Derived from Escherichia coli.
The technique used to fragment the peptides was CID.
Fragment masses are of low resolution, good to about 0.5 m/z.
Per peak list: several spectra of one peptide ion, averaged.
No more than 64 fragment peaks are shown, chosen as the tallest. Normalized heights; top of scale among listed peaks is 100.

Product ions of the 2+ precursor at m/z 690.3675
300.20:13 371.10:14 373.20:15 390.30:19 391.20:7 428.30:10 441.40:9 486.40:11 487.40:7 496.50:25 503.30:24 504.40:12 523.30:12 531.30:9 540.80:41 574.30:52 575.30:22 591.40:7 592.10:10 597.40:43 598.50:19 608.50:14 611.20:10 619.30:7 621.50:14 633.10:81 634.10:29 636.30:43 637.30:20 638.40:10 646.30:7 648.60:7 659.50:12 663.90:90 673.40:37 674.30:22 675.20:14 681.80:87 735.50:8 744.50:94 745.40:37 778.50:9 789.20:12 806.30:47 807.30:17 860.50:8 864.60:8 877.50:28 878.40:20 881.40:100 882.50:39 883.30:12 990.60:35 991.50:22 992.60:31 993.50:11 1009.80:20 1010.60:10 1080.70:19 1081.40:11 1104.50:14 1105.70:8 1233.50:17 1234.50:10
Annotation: 390.30 y(3) +NEK | 503.30 y(4) +L | 574.30 y(5) +A | 744.50 y(7) +GI | 881.40 y(8) +H | 441.40 y(8)²⁺ | 1080.70 y(10) +AQ | 540.80 y(10)²⁺ | 597.40 y(11)²⁺ +L | 633.10 y(12)²⁺ +A | 300.20 b(3) +DAL | 371.10 b(4) +A | 636.30 b(6) +QH | 806.30 b(8) +GI | 877.50 b(9) +A | 990.60 b(10) +L | 1104.50 b(11) +N | 1233.50 b(12) +E | 864.60 y(8)-NH3 | 619.30 b(6)-NH3 | 860.50 b(9)-NH3 | 373.20 y(3)-NH3 or y(7)²⁺ | 681.80 parent-H2O²⁺ | 575.30 y(5) 13C | 637.30 b(6) 13C | 745.40 y(7) 13C | 807.30 b(8) 13C | 878.40 b(9) 13C | 882.50 y(8) 13C | 1105.70 b(11) 13C | 1234.50 b(12) 13C
Sequence: DALAQHGIALNEK
Chance of being right: 99%
PTMs: none
Explained intensity: 65%
Protein match: HTH-type transcriptional regulator AscG (ascG, P24242)
Protein positions: 203-215
Organism: Escherichia coli
Order not shown by the fragments: G7-I8